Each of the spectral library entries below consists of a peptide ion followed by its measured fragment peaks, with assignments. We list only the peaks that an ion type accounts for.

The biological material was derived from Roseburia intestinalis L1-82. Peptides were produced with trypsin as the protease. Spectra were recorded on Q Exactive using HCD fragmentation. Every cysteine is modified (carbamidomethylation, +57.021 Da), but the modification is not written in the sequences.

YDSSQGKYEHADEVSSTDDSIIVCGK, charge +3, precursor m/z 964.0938
204.134;30 y2,
251.102;22 a2,
279.097;44 b2,
364.164;100 y3,
366.129;17 b3,
435.150;9 b4-H2O,
453.170;6 int(EHAD),
463.233;69 y4,
576.317;29 y5,
598.254;13 b10++,
689.400;8 y6,
691.285;28 b12++,
746.799;6 b13-H2O++,
755.807;44 b13++,
776.434;19 y7,
805.344;13 b14++,
839.854;7 b15-H2O++,
848.855;8 b15++,
891.460;18 y8,
929.399;8 b8,
1006.487;22 y9,
1058.439;15 b9,
1101.439;6 b20++,
1107.538;17 y10,
1155.530;6 y21++,
1194.566;22 y11,
1281.598;49 y12,
1380.667;12 y13,
1509.708;6 y14,
1510.608;6 b13,
1624.723;8 y15
Reliability: 99%